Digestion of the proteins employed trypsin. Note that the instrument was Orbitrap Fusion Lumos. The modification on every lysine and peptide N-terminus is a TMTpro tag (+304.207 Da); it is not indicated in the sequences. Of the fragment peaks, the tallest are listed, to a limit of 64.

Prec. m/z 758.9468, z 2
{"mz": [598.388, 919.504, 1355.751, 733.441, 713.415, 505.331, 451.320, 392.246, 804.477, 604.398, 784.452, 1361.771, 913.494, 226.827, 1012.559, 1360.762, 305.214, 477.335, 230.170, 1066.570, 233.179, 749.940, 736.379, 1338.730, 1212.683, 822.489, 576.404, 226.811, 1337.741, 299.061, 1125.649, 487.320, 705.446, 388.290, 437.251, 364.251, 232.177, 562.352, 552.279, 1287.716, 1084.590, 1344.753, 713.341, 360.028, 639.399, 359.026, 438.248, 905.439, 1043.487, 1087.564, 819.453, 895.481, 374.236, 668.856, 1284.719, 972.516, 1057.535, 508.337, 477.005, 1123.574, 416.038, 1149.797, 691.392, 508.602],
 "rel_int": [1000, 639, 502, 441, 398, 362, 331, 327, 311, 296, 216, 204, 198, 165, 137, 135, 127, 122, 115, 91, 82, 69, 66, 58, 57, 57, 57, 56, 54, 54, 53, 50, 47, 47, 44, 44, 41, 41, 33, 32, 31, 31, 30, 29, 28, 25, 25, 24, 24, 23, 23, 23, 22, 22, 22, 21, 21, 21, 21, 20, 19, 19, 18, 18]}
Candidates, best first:
1. SIVEAN[Deamidated]FK, 0.99
Modified residues: deamidation on N6 | Formula: C57[13C]14H115N11[15N]4O20 | Monoisotopic mass: 1515.8794 Da | Error: -0.2 ppm | Protein match: Small ribosomal subunit protein uS13 (rpsM, Q6MJ33) | Taxon: Bdellovibrio bacteriovorus | Order not fixed by the main ion series: none
Peak labels: whole tag = 305.214 | a1 = 364.251 | b1 = 392.246 | y1 = 451.320 | a2 = 477.335 | b2-H2O = 487.320 | b2 = 505.331 | a3 = 576.404 | y2 = 598.388 | b3 = 604.398 | a4 = 705.446 | y3 = 713.415 | b4 = 733.441 | parent-H2O++ = 749.940 | y4 = 784.452 | b5 = 804.477 | y5-H2O = 895.481 | y5 = 913.494 | b6 = 919.504 | y6 = 1012.559 | b7 = 1066.570 | y7 = 1125.649